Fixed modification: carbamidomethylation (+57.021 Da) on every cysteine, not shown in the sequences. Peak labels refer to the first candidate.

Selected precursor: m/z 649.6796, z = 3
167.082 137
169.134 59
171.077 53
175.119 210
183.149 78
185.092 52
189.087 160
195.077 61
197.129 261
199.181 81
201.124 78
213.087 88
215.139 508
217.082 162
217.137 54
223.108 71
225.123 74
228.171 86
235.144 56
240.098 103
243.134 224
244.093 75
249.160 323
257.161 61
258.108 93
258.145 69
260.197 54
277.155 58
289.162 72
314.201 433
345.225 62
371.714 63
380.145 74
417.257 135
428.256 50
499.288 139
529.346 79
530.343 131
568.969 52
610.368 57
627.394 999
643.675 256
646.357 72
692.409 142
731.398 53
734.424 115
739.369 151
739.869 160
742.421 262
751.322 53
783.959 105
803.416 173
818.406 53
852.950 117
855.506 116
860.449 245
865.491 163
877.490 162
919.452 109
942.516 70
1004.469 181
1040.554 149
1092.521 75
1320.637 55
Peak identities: 627.39 y(5), 215.14 a(2), 314.20 y(5)++, 742.42 y(6), 643.68 parent-H2O+++, 243.13 b(2), 175.12 y(1), 803.42 y(13)++, 739.87 y(12)++ M+1, 739.37 y(12)++, 417.26 y(3), 530.34 y(4), 852.95 y(14)++, 855.51 y(7), 213.09 internal-DP, 228.17 internal-VK, 244.09 internal-EN, 1092.52 b(9), 380.15 internal-SYE, 225.12 b(2)-H2O, 289.16 y(2), 371.71 y(6)++, 257.16 y(4)-NH3++, 610.37 y(5)-NH3, 1320.64 b(11), 185.09 internal-DP-CO, 568.97 y(14)+++, 428.26 y(7)++
Peptide call: EIVKSYENELDPLKNR
Confidence in the match: confident, 99%
Close rivals: none found
Elemental formula: C85H139N23O29
Precursor error: +3.1 ppm
Explained intensity: 55%
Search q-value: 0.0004
Protein: DNA repair protein RAD50 (RAD50, Q92878)
Position in protein: 239-254
Taxon: Homo sapiens
Observed mass: 1946.017 Da
Order taken from the database: E1-I2, S5-E9

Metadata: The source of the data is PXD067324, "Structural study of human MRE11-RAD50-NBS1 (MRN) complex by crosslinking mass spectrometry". The sample originates from Homo sapiens. Sample conditions: material: purified recombinant MRN complex with ATM and DNA; strain: Expi293F (expression host); treatment: BS3 crosslinking with 80 bp dsDNA, ATP and ATM; extract: in-gel trypsin digest. The proteins underwent trypsin digestion. Measurements were performed with Orbitrap Exploris 480 as the instrument. Where isotope peaks gave a fragment's charge, it was converted to its singly charged m/z.